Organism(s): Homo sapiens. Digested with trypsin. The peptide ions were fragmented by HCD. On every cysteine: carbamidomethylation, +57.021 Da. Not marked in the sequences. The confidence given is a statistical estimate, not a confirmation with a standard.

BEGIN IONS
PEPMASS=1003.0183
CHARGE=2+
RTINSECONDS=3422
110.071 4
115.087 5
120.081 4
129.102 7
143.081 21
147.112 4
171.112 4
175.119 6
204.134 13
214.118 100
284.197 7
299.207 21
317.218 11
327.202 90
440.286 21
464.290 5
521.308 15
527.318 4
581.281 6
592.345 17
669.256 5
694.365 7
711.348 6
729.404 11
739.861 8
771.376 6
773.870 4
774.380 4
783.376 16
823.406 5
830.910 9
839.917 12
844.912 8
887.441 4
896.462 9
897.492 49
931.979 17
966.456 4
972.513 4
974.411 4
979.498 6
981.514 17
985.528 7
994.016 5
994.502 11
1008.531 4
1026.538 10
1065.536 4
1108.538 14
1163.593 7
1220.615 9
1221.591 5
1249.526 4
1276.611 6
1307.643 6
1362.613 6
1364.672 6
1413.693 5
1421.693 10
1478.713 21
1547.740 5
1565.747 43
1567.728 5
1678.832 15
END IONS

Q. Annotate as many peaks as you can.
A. 214.118 b2 | 327.202 b3 | 897.492 y9 | 1565.747 y17 | 299.207 a3 | 1478.713 y16 | 440.286 b4 | 143.081 b1 | 592.345 y6 | 931.979 y20++ | 783.376 y17++ | 1678.832 y18 | 521.308 y5 | 1108.538 b12 | 204.134 y2 | 839.917 y18++ | 994.502 precursor-NH3++ | 729.404 y7 | 317.218 y3 | 1421.693 y15 | 1026.538 y10 | 830.910 y18-H2O++ | 1220.615 y12 | 896.462 y19++ | 844.912 b18++ | 739.861 y16++ | 129.102 y1-H2O | 1163.593 y11 | 1364.672 y14 | 771.376 b17++ | 711.348 y15++ | 979.498 b11 | 1307.643 y13 | 581.281 int. PAHAGF | 1547.740 y17-H2O | 115.087 a1 | 1413.693 b15 | 994.016 precursor-H2O++ | 464.290 y4 | 1008.531 y10-H2O | 171.112 int. IG | 110.071 H immonium | 527.318 b5 | 147.112 y1 | 120.081 F immonium

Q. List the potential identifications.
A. {"[Carbamyl]-VALLSGGGSGHEPAHAGFIGK": "99%"}

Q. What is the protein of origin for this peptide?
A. Triokinase/FMN cyclase (TKFC, Q3LXA3), residues 49 to 69.

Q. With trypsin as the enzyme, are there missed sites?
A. Zero missed sites.